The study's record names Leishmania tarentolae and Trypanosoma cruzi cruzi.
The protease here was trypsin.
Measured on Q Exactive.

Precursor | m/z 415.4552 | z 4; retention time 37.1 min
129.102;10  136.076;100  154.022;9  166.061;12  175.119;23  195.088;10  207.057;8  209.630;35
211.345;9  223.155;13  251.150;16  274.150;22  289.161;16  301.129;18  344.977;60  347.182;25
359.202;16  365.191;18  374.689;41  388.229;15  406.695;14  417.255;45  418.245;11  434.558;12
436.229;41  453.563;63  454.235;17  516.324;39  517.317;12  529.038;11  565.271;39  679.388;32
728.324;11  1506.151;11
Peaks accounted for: 175.119 y1 +R, 418.245 y3 +SR, 209.630 y3^2, 274.150 y4^2 +E, 434.558 y11^3, 453.563 y12^3 +G, 374.689 y13^4 +H, 301.129 b2 +YH, 136.076 immonium Y
Possible peptides:
* YHGPERTVGDESRR: 0.90
Precursor error: -0.2 ppm
Share of listed intensity explained: 39%
Bonds covered: 6 of 13
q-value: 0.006
Probably mixed in: HLNAEYVNRK, charge 3, m/z 415.22; its peaks: 251.150 b2, 365.191 b3, 417.255 y3, 436.229 b4, 516.324 y4, 565.271 b5, 679.388 y5